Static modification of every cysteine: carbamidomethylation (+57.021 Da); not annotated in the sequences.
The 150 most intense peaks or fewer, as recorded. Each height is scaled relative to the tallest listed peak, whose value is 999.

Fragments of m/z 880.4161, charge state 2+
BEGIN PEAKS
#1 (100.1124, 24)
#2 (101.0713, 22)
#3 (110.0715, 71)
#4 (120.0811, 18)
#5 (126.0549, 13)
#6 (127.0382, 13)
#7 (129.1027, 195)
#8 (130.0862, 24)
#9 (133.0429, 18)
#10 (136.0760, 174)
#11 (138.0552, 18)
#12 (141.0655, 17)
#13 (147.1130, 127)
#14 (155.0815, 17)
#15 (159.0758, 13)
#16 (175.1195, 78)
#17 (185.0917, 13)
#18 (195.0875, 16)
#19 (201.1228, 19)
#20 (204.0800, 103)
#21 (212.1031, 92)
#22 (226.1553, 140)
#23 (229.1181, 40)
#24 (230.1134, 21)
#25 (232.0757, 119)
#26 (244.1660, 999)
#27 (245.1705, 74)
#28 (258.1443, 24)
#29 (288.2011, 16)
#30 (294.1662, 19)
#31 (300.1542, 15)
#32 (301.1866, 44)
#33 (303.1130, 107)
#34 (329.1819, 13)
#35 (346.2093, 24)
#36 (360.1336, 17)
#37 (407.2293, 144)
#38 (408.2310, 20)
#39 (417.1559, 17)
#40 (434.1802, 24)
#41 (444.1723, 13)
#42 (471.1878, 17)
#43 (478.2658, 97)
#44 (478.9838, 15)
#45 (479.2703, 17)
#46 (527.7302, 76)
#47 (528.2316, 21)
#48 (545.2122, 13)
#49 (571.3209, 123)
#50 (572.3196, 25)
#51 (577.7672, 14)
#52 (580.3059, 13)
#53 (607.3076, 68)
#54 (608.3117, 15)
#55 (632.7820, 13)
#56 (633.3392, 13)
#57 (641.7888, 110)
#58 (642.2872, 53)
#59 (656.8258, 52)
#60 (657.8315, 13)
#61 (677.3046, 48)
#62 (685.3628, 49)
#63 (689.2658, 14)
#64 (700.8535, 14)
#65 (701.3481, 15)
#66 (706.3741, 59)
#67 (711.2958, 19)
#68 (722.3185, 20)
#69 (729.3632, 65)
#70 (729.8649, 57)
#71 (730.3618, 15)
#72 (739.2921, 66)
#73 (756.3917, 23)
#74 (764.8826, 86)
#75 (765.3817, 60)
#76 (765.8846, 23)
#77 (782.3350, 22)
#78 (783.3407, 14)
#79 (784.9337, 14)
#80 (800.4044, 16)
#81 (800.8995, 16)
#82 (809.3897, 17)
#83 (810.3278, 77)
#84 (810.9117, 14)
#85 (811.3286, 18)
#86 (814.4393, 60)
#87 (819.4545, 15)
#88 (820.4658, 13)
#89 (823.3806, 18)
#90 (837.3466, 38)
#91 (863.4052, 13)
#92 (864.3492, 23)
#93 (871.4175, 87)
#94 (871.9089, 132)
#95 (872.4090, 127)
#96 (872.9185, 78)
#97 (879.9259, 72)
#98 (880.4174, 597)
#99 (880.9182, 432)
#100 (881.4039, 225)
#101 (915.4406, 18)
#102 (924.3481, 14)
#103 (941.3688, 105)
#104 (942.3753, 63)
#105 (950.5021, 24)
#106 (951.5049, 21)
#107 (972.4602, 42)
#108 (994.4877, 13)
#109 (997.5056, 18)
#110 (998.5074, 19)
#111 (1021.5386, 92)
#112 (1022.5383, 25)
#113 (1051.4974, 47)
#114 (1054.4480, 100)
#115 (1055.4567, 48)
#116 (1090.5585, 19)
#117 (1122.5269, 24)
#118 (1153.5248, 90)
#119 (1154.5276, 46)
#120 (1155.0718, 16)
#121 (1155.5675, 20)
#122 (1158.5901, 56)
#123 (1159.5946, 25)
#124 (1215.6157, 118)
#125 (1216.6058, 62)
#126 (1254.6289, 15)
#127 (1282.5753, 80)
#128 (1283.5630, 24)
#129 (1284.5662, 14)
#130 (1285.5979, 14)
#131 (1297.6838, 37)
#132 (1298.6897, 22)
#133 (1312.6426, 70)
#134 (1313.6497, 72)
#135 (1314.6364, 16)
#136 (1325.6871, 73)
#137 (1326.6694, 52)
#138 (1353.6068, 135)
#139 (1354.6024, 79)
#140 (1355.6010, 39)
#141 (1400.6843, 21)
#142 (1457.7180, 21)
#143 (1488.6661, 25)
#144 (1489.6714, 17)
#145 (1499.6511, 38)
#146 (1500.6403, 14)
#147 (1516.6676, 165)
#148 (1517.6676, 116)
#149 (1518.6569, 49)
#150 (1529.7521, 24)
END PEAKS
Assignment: CAAGGQGHAMIVEAYPK (confident, 99%)
Formula: C75H118N22O23S2
Share of listed intensity explained: 76%
Bond coverage: 16 of 16
Protein: Trifunctional enzyme subunit beta, mitochondrial (HADHB, P55084)
Location: 458-474
Measured neutral mass: 1758.818 Da
Order taken from the database: none
Interpreted peaks:
- 244.1660: y2
- 880.4174: p^2
- 880.9182: p^2 13C
- 129.1027: y1-H2O
- 136.0760: imm Y
- 1516.6676: b15
- 407.2293: y3
- 226.1553: y2-H2O
- 1353.6068: b14
- 871.9089: p-NH3^2
- 147.1130: y1
- 872.4090: p-NH3^2 13C
- 232.0757: b2
- 1215.6157: y11
- 1517.6676: b15 13C
- 641.7888: b13^2
- 303.1130: b3
- 941.3688: b10
- 204.0800: a2
- 1054.4480: b11
- 478.2658: y4
- 1021.5386: y9
- 1153.5248: b12
- 871.4175: p-H2O^2
- 764.8826: y15^2
- 1282.5753: b13
- 1354.6024: b14 13C
- 872.9185: p-NH3^2 13C2
- 810.3278: b9
- 527.7302: b11^2
- 245.1705: y2 13C
- 110.0715: imm H
- 607.3076: y5
- 739.2921: b8
- 729.3632: y14^2
- 942.3753: b10 13C
- 765.3817: y15^2 13C
- 706.3741: y6
- 729.8649: y14^2 13C
- 1158.5901: y10
- 642.2872: b13^2 13C
- 1326.6694: y12-NH3
- 677.3046: b14^2
- 1055.4567: b11 13C
- 1154.5276: b12 13C
- 229.1181: int(VE)
- 1355.6010: b14 13C2
- 1499.6511: b15-NH3
- 1022.5383: y9 13C
- 1488.6661: a15
- 1159.5946: y10 13C
- 130.0862: y1-NH3
- 950.5021: y8
- 765.8846: y15^2 13C2
- 782.3350: a9
- 101.0713: imm Q
- 1400.6843: y13
- 951.5049: y8 13C
- 1457.7180: y14
- 528.2316: b11^2 13C
- 408.2310: y3 13C
- 201.1228: int(VE-CO)
- 711.2958: a8
- 133.0429: a1
- 811.3286: b9 13C
- 360.1336: b4
- 1489.6714: a15 13C
- 479.2703: y4 13C
- 417.1559: b5
- 471.1878: b10^2
- 195.0875: int(GH)
- 800.4044: y16^2
- 800.8995: y16^2 13C
- 300.1542: int(VEA)
- 819.4545: y7
- 730.3618: y14^2 13C2
- 608.3117: y5 13C
- 783.3407: a9 13C
- 924.3481: b10-NH3
- 700.8535: y13^2
- 632.7820: b13-H2O^2
- 545.2122: b6

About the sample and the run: In terms of species, the sample is from Homo sapiens. Experimental condition: material: kidney tissue; method: LC-MS/MS, Q Exactive HF. Fragmentation method: HCD.